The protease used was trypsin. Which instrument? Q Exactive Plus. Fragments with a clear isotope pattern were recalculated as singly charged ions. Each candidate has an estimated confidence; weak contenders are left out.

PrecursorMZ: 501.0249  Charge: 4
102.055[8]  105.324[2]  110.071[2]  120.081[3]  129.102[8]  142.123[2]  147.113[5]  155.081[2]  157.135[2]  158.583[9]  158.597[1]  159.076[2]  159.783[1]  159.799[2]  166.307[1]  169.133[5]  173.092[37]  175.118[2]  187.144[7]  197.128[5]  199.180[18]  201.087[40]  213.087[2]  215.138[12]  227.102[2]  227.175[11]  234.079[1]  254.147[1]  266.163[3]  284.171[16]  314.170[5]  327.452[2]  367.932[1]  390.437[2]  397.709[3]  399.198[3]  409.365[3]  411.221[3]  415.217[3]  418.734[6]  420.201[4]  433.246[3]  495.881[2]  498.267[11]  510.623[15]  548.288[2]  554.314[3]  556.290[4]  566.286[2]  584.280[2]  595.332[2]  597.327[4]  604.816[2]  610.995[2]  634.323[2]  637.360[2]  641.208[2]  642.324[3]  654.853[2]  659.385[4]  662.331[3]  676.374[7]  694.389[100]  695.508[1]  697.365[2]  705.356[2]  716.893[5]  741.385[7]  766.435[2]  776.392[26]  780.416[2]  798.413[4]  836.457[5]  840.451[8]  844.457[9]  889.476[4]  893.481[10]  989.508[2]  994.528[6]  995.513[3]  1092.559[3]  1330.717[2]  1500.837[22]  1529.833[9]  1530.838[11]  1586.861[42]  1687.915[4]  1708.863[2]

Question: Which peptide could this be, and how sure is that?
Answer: AEITGPDGTRLPVPVVDHK (confidence 99%)

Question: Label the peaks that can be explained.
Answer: 694.389 = y6, 1586.861 = y15, 201.087 = b2, 173.092 = a2, 284.171 = y2, 510.623 = y14+++, 215.138 = int IT, 1530.838 = y14 isotope, 498.267 = y4, 1529.833 = y14, 844.457 = y16++, 102.055 = imm(E), 129.102 = y1-H2O, 187.144 = int IT-CO, 676.374 = y6-H2O, 716.893 = y13++, 314.170 = b3, 169.133 = int PV-CO, 147.113 = y1, 197.128 = int PV, 1687.915 = y16, 659.385 = y12++, 556.290 = b11++, 411.221 = int PVVD, 399.198 = y3, 415.217 = b4, 266.163 = y2-H2O, 155.081 = int GP, 213.087 = int PD, 110.071 = imm(H), 159.076 = int TG, 604.816 = b12++

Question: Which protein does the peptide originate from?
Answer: Tripartite motif-containing protein 3 (TRIM3, O75382), residues 364 to 382.